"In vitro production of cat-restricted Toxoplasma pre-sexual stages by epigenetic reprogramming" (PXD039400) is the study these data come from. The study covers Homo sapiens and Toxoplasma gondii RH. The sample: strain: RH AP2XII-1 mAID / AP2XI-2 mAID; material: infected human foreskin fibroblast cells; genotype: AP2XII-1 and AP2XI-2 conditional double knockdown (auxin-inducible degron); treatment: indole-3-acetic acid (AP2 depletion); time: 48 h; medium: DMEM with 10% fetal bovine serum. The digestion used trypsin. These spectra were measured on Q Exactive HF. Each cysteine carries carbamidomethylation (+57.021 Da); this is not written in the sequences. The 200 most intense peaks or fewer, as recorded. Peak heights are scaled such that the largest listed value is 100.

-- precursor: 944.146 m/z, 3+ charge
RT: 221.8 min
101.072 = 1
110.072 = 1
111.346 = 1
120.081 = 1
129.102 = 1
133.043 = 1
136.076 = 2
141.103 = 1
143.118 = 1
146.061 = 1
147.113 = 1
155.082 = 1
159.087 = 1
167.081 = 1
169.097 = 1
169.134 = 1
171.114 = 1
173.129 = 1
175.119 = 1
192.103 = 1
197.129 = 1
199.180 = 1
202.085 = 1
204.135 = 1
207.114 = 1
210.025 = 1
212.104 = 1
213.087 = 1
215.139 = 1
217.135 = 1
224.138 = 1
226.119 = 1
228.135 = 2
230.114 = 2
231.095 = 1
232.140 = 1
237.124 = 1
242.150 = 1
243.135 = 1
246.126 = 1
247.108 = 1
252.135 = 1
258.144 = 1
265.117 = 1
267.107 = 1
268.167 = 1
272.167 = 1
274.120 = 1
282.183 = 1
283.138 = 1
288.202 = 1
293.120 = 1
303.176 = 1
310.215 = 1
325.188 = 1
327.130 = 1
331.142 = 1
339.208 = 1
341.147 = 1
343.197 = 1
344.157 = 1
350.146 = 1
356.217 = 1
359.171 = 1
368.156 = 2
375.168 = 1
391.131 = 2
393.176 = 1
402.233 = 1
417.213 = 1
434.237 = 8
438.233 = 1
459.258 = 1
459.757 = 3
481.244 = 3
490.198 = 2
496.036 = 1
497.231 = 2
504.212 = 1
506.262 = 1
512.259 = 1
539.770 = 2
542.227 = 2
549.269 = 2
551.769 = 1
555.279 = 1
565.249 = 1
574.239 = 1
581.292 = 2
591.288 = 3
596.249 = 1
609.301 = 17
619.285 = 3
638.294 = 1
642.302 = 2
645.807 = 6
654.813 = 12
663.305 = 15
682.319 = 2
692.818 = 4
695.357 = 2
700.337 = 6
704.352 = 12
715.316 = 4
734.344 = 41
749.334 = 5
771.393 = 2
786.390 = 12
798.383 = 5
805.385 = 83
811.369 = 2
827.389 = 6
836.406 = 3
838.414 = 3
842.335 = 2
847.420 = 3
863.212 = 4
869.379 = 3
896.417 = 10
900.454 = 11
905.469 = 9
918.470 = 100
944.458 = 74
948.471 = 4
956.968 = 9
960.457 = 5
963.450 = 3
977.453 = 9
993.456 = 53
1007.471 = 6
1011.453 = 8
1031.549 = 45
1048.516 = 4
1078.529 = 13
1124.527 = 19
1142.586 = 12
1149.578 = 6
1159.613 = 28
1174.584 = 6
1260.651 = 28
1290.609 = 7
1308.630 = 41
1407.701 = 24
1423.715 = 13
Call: ETHLQPVLCTEVYTQLLAANDSTAR - 99%
Modifications: only the fixed ones
Chemical formula: C121H196N34O42S
Calculated mass: 2829.3967 Da
Matched intensity: 66%
Backbone bonds with an ion: 18 of 24
Order not shown by the fragments: E1-T2, P6-L8, T10-E11, S22-A24
Ion assignments: 101.072 (immonium Q) | 110.072 (immonium H) | 133.043 (immonium C(cam)) | 136.076 (immonium Y) | 169.134 (int PV-CO) | 175.119 (y(1)+) | 197.129 (int PV) | 212.104 (int TQ-H2O) | 213.087 (b(2)-H2O+) | 226.119 (int QP) | 230.114 (int TQ) | 231.095 (b(2)+) | 237.124 (int YT-CO) | 242.150 (int LQ) | 246.126 (int LC-CO) | 247.108 (int YT-H2O) | 265.117 (int YT) | 274.120 (int LC) | 310.215 (int PVL) | 325.188 (int QPV) | 343.197 (int TQL) | 350.146 (b(3)-H2O+) | 368.156 (b(3)+) | 375.168 (int LCT) | 391.131 (int CTE) | 393.176 (int YTQ) | 417.213 (y(4)-NH3+) | 434.237 (y(4)+) | 459.757 (b(8)++) | 481.244 (b(4)+) | 490.198 (int CTEV) | 504.212 (int LCTE) | 506.262 (int YTQL) | 539.770 (b(9)++) | 549.269 (y(5)+) | 581.292 (b(10)-H2O++) | 591.288 (b(5)-H2O+) | 609.301 (b(5)+) | 645.807 (b(11)-H2O++) | 654.813 (b(11)++) | 663.305 (y(6)+) | 695.357 (b(12)-H2O++) | 700.337 (int PVLCTE) | 704.352 (b(12)++) | 734.344 (y(7)+) | 805.385 (y(8)+) | 827.389 (b(14)-H2O++) | 836.406 (b(14)++) | 900.454 (y(9)-H2O+) | 918.470 (y(9)+) | 948.471 (b(16)-NH3++) | 956.968 (b(16)++) | 1031.549 (y(10)+) | 1078.529 (b(9)+) | 1142.586 (y(11)-NH3+) | 1159.613 (y(11)+) | 1260.651 (y(12)+) | 1290.609 (b(11)-H2O+) | 1308.630 (b(11)+) | 1407.701 (b(12)+) | 1423.715 (y(13)+)